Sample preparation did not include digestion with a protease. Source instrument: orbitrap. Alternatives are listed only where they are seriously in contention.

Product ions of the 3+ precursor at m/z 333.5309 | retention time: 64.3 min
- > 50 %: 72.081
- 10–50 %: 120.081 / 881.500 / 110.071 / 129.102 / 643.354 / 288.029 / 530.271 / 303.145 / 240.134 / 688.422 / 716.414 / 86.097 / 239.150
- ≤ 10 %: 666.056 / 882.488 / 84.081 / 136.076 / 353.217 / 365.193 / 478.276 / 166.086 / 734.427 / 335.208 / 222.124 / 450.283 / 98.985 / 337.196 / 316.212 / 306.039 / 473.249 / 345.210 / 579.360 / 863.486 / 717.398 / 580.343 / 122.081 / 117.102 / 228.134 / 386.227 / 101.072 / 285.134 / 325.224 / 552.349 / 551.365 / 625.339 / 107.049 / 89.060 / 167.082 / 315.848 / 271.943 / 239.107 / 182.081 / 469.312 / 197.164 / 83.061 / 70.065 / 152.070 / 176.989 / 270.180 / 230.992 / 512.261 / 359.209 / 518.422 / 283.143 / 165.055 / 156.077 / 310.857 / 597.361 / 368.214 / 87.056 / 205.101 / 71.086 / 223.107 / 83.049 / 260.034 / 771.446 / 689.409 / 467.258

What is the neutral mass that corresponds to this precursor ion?
A neutral mass of 997.571 Da follows from (m/z − 1.00728) × 3.

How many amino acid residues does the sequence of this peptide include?
Number of residues: 9.

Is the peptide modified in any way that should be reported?
No.

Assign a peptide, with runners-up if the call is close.
#1 VQKLGGLHF (confidence 99%)

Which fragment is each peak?
72.081  V immonium
120.081  F immonium
110.071  H immonium
643.354  y6
530.271  y5
303.145  y2
86.097  L/I immonium
882.488  y8-NH3
84.081  K-NH3 immonium
365.193  int. GGLH
166.086  y1
473.249  y4
228.134  b2
386.227  y7 2+
101.072  Q immonium
285.134  y2-H2O
469.312  b4
771.446  y7